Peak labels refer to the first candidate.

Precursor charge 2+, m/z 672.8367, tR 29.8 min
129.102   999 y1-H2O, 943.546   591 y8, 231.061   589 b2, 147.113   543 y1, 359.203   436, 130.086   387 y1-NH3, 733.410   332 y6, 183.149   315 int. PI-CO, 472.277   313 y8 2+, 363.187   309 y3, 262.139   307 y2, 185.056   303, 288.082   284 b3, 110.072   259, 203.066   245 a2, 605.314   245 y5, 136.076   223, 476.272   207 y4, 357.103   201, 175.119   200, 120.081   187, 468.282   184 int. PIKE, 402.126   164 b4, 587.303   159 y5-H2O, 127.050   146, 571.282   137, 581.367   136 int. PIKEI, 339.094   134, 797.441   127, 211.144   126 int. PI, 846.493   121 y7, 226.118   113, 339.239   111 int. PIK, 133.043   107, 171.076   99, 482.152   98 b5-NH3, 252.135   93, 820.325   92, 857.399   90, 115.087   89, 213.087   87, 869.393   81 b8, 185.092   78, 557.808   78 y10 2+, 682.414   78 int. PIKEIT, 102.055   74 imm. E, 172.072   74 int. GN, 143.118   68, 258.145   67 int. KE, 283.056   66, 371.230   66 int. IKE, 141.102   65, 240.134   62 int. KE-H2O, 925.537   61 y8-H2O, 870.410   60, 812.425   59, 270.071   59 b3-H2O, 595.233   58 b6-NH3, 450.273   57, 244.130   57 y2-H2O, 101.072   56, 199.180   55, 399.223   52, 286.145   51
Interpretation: DDGNPIKEITDK - 0.99
Bond coverage: 10 of 11; Protein: Protein jagged-1 (JAG1, P78504); Organism: Homo sapiens; Precursor neutral mass: 1343.659 Da; Residues the ladder does not order: none
Likely also present: KFDGPC[+57.0215]DPC[+57.0215]QGALPDPSR [z=3] - 175.119 y1, 359.203 y3, 571.282 y5, 812.425 y8, 820.325 b7

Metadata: Organism: Homo sapiens. Protein digestion was performed with trypsin. Fragmentation mode: HCD.